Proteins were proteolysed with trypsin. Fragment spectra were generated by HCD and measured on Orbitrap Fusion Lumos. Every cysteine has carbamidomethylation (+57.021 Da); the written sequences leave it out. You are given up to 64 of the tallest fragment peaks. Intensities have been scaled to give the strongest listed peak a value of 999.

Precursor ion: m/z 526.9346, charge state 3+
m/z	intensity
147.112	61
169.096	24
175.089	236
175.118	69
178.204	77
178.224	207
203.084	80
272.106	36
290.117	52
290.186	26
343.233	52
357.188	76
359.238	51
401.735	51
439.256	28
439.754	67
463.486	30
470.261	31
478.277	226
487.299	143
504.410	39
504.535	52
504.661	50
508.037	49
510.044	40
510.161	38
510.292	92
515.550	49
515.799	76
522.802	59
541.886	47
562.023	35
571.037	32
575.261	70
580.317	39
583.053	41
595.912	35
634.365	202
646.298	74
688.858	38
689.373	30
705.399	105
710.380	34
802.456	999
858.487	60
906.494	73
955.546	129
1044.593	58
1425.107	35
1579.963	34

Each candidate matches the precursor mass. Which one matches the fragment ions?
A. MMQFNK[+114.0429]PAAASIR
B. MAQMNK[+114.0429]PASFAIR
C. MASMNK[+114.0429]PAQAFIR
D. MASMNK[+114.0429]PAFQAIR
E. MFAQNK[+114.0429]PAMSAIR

Option D.

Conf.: confident
Peak annotations: 169.10 internal PA; 175.09 a_2; 175.12 y_1; 203.08 b_2; 272.11 b_3-H2O; 290.12 b_3; 357.19 internal NK[+114.0429]; 359.24 y_3; 401.74 y_7^2+; 487.30 y_4; 522.80 y_8^2+; 575.26 internal SMNK[+114.0429]; 634.37 y_5; 646.30 b_11^2+; 688.86 y_11^2+; 705.40 y_6; 802.46 y_7; 1044.59 y_8